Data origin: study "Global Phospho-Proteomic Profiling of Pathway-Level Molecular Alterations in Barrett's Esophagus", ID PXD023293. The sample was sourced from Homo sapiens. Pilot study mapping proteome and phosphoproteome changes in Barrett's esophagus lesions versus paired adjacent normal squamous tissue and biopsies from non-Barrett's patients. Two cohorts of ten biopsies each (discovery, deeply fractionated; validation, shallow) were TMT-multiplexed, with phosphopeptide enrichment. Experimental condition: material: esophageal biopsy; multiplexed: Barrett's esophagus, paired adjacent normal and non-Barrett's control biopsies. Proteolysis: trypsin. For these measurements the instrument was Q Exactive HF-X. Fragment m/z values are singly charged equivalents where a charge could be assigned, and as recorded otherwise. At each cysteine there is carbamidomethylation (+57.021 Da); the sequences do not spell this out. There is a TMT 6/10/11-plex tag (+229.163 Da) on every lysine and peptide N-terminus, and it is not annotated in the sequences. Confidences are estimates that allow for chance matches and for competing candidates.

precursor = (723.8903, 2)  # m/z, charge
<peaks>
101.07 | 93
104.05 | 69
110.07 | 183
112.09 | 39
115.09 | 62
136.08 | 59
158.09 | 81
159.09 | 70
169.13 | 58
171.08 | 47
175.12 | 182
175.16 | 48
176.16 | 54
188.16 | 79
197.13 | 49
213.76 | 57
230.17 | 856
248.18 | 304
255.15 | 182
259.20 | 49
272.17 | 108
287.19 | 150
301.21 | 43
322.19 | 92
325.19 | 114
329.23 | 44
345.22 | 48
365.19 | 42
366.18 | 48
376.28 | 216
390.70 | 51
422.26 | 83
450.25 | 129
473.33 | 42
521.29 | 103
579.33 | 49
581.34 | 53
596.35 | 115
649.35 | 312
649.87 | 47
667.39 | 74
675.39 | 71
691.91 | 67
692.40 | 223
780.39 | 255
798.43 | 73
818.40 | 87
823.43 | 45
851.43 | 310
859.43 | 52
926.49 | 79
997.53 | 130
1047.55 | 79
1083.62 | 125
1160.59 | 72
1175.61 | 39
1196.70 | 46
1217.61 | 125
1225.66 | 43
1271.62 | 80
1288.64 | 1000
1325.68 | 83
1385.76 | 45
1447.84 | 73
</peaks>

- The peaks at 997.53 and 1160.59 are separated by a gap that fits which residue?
  It works out to 163.06, which fits tyrosine (Y) (residue mass 163.06).

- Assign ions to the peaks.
  * 101.07 = imm. Q
* 104.05 = imm. M
* 112.09 = imm. R-NH3
* 136.08 = imm. Y
* 158.09 = y1-NH3
* 175.12 = y1
* 230.17 = cleaved tag
* 255.15 = y2-NH3
* 259.20 = a1
* 272.17 = y2
* 287.19 = b1
* 325.19 = internal PVQ
* 422.26 = a2
* 450.25 = b2
* 521.29 = b3
* 579.33 = y5-NH3
* 596.35 = y5
* 649.35 = b4
* 667.39 = y6
* 780.39 = b5
* 798.43 = y7
* 823.43 = a6
* 851.43 = b6
* 926.49 = y8
* 997.53 = y9
* 1047.55 = b8
* 1160.59 = y10
* 1175.61 = b9

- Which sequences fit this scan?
  GYAQMAPVQPR
Match probability: 0.99